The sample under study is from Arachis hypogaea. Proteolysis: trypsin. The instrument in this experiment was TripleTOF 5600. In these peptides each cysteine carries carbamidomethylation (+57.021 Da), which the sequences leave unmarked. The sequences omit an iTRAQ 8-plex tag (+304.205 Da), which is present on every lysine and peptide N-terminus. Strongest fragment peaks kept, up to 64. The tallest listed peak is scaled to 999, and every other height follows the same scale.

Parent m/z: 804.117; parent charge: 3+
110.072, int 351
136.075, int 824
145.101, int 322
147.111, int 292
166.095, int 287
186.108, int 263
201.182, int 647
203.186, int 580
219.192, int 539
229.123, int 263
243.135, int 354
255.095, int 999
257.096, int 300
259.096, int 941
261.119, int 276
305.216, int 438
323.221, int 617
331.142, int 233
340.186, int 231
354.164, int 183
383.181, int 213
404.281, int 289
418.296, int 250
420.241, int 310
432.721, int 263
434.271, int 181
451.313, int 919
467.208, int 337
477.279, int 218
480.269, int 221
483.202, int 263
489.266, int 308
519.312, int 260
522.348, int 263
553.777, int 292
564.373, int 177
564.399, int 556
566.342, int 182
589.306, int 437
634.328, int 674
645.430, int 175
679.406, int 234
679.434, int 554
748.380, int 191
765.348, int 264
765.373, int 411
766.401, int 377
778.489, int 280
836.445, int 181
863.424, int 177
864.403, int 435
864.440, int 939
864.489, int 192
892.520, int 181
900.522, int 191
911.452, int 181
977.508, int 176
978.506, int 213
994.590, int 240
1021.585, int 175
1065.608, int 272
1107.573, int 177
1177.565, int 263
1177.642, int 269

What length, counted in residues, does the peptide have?
16 amino acid residues.

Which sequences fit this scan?
DVDMVIEAVIENVN(+0.98)LK
Probability correct: 0.99

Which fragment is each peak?
420.241 (b1), 451.313 (y1), 519.312 (b2), 564.399 (y2), 634.328 (b3), 679.434 (y3), 765.373 (b4), 778.489 (y4), 836.445 (a5), 864.440 (b5), 1021.585 (y6)

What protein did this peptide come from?
Uncharacterized protein (Ahy_A05g023187, A0A445D2J9), residues 394 to 409 (shared; other genes: 1).

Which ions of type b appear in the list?
b1, b2, b3, b4 and b5.

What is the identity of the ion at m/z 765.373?
m/z 765.373 corresponds to b4, i.e. the first 4 residues (DVDM), charge 1+.

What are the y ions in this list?
y1, y2, y3, y4 and y6.